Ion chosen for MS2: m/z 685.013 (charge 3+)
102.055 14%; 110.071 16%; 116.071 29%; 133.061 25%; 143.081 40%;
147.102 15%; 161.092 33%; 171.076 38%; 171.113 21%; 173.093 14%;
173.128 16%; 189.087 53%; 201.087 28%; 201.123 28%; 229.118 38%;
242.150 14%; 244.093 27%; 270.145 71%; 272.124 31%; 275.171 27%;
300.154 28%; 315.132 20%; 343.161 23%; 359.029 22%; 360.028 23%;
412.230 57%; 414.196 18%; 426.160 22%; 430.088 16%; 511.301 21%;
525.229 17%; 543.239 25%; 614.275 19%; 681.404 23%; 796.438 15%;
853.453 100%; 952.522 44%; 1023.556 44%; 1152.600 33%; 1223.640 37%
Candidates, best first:
#1 STVEAAGDVAEAVGDAVVHGAK (confidence 0.99)
Mods: none | Elemental formula: C86H141N25O33 | Explained intensity: 78% | Bond coverage: 11 of 21 | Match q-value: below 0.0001 | Measured neutral mass: 2052.017 Da | Residues the ladder does not order: S1-T2, V3-V9, A16-V17, G20-K22
Assignments:
102.055: immonium E
110.071: immonium H
143.081: AA internal
161.092: a2
171.076: b2-18
171.113: VA internal
173.093: EA-28 internal
189.087: b2
201.087: EA internal
201.123: y2-17
229.118: VE internal
244.093: AGD internal
270.145: b3-18
272.124: EAA internal
275.171: y3
300.154: VEA internal
315.132: AAGD internal
343.161: AGDV internal
412.230: y4
511.301: y5
681.404: y7
796.438: y8
853.453: y9
952.522: y10
1023.556: y11
1152.600: y12
1223.640: y13

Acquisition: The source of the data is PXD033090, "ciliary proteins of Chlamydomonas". The material is from Chlamydomonas reinhardtii. Conditions of this sample: strain: 21gr (CC-1690, mt+); genotype: wild type; material: cilia. The protease used was trypsin. Instrument: Q Exactive HF; fragmentation: HCD.